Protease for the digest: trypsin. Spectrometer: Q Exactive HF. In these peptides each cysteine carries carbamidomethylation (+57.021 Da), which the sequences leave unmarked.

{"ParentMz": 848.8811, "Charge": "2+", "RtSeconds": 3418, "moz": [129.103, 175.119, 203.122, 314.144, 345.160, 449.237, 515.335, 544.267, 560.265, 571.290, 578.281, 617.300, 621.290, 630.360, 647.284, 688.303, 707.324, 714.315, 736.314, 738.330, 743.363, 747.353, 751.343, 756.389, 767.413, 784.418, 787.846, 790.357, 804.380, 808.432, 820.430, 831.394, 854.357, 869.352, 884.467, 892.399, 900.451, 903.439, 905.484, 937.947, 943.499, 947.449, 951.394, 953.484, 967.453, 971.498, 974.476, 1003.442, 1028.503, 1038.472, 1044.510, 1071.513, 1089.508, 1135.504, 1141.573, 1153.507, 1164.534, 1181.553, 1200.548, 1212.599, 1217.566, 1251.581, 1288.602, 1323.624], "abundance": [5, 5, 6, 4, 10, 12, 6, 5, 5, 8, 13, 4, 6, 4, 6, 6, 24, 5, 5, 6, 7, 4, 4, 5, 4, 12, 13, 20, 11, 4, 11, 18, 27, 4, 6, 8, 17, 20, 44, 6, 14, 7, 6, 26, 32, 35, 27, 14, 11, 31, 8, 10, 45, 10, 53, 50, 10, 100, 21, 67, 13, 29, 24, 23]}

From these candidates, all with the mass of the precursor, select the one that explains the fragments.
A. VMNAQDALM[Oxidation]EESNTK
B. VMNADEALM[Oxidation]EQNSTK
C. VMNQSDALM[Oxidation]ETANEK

A, which is VMNAQDALM[Oxidation]EESNTK. Matched b and y ions by option: 7 for A, 2 for B and 1 for C.

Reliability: secure, 99%
Peak annotations:
y4: 449.24
y5: 578.28
y6: 707.32
y7: 854.36
y9: 1038.47
y10: 1153.51
b3: 345.16
y1-H2O: 129.10
y5-H2O: 560.27
y7-CH4SO: 790.36
y8-CH4SO: 903.44
y9-CH4SO: 974.48
y10-CH4SO: 1089.51
y10-H2O: 1135.50
y11-CH4SO: 1217.57
y12-CH4SO: 1288.60
a2: 203.12
int. NAQ: 314.14